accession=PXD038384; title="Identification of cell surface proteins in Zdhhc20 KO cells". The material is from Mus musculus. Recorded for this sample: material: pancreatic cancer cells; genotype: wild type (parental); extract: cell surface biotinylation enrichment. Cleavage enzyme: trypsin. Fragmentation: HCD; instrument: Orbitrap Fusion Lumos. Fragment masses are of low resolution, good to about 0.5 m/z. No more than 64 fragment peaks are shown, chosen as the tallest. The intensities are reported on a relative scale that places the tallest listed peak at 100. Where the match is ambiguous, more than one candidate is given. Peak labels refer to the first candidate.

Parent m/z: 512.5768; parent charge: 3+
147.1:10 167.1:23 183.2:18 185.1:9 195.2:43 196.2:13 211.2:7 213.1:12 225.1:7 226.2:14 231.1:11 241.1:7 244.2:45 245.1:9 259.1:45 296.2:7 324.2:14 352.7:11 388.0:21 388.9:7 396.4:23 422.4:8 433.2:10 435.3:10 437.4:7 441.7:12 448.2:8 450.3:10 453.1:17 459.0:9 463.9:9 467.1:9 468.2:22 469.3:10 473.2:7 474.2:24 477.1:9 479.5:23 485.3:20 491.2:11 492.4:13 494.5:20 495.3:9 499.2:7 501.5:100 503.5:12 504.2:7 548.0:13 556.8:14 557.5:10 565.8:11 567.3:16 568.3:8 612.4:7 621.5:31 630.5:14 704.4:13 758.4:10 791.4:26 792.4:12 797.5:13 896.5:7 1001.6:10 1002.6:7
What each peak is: 147.1 y1; 244.2 y2; 468.2 y4; 567.3 y5; 704.4 y6; 352.7 y6²⁺; 791.4 y7; 396.4 y7²⁺; 453.1 y8²⁺; 1001.6 y9; 501.5 y9²⁺; 565.8 y10²⁺; 630.5 y11²⁺; 485.3 b8²⁺; 226.2 y2-H2O; 621.5 y11-H2O²⁺; 259.1 b2-H2O; 792.4 y7 M+1; 1002.6 y9 M+1
Peptide: EM[Oxidation]EEPISHVSHPK
Probability correct: 99%
Mods: oxidation on M2; Share of listed intensity explained: 46%; From protein: V-set and immunoglobulin domain-containing protein 1 (Vsig1, B7ZN70); Residues: 67-79; Species: Mus musculus